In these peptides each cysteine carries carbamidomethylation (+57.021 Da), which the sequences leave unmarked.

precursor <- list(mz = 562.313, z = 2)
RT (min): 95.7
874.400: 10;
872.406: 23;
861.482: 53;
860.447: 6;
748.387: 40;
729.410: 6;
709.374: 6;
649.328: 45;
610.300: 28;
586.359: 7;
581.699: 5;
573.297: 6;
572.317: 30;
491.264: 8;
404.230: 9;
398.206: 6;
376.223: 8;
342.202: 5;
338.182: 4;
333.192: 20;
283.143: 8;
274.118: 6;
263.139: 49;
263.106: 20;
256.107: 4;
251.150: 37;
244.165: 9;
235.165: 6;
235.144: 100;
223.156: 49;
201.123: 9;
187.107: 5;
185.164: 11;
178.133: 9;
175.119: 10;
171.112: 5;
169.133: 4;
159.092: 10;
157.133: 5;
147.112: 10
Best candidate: YVLVGTSAWK (confidence 99%)
Elemental formula: C54H82N12O14
Backbone bonds with an ion: 7 of 9
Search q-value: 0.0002
Protein: Putative LysR-family transcriptional regulator (Bd3712, Q6MH47)
Taxon: Bdellovibrio bacteriovorus
Order taken from the database: Y1-V2, G5-T6
Marked peaks: {"a2": 235.144, "y8": 861.482, "b2": 263.139, "y6": 649.328, "y2": 333.192, "y1": 147.112, "W immonium": 159.092, "y3": 404.230, "b3": 376.223, "y4": 491.264}

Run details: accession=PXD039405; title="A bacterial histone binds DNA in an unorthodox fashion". Proteins were proteolysed with trypsin. Precursor fragmentation: HCD.